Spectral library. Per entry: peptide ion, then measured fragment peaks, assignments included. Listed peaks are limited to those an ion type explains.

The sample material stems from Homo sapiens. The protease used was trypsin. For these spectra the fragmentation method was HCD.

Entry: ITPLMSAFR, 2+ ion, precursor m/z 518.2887
[104.05, 3.1] (imm M);
[120.08, 18.4] (imm F);
[158.09, 2.2] (y1-17);
[171.11, 9.5] (int TP-28);
[175.12, 8.6] (y1);
[183.15, 59.9] (int PL-28);
[187.14, 54.2] (a2);
[199.11, 6.4] (int TP);
[211.14, 42.4] (int PL);
[215.14, 24.1] (b2);
[294.18, 8.3] (b3-18);
[342.19, 2.8] (int PLM);
[393.22, 6.3] (y3);
[411.22, 68.5] (y7^2);
[461.74, 3.4] (y8^2);
[480.26, 32.0] (y4);
[611.30, 100.0] (y5);
[724.38, 47.7] (y6);
[821.44, 85.5] (y7)
Confidence in the match: confident

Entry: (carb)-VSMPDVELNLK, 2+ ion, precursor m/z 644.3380
[102.06, 9.3] (imm E);
[104.05, 66.6] (imm M);
[115.09, 49.1] (a1);
[129.10, 20.9] (y1-18);
[130.09, 8.6] (y1-17);
[143.08, 50.2] (b1);
[147.11, 20.5] (y1);
[185.09, 6.3] (int PD-28);
[201.12, 20.6] (int VE-28);
[212.10, 27.7] (b2-18);
[213.09, 11.6] (int PD);
[215.14, 20.8] (int EL-28);
[228.13, 7.5] (int LN);
[229.12, 7.0] (int VE);
[230.11, 65.7] (b2);
[243.13, 8.8] (int EL);
[260.20, 7.5] (y2);
[312.15, 9.5] (int PDV);
[343.15, 6.0] (b3-18);
[357.18, 5.5] (int ELN);
[374.24, 12.1] (y3);
[441.20, 10.2] (int PDVE);
[464.26, 41.5] (y8^2);
[487.33, 9.9] (y4);
[554.28, 8.1] (int PDVEL);
[616.36, 6.8] (y5);
[668.33, 7.7] (int PDVELN);
[715.44, 13.3] (y6);
[830.47, 16.2] (y7);
[910.49, 5.1] (y8-17);
[927.52, 100.0] (y8);
[1145.59, 17.2] (y10)
Confidence in the match: confident

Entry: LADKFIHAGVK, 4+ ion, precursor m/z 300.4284
[110.07, 42.8] (imm H);
[120.08, 20.6] (imm F);
[129.10, 100.0] (y1-18);
[130.09, 31.7] (y1-17);
[147.11, 47.2] (y1);
[157.13, 7.1] (a2);
[159.08, 17.7] (int AD-28);
[185.13, 5.7] (b2);
[187.07, 14.7] (int AD);
[209.10, 5.0] (int HA);
[244.13, 17.6] (int DK);
[246.18, 11.1] (y2);
[256.15, 18.1] (y5^2);
[266.13, 4.2] (int HAG);
[303.20, 25.6] (y3);
[312.69, 7.8] (y6^2);
[315.17, 7.9] (int ADK);
[338.86, 25.0] (y9^3);
[362.54, 68.1] (y10^3);
[365.19, 8.2] (int HAGV);
[374.24, 45.3] (y4);
[386.23, 23.4] (y7^2);
[441.76, 9.2] (y8-17^2);
[450.28, 24.3] (y8^2);
[462.23, 11.2] (int ADKF);
[507.79, 22.4] (y9^2);
[511.30, 33.4] (y5);
[575.32, 5.1] (b5);
[624.38, 18.0] (y6);
[771.45, 30.3] (y7)
Confidence in the match: confident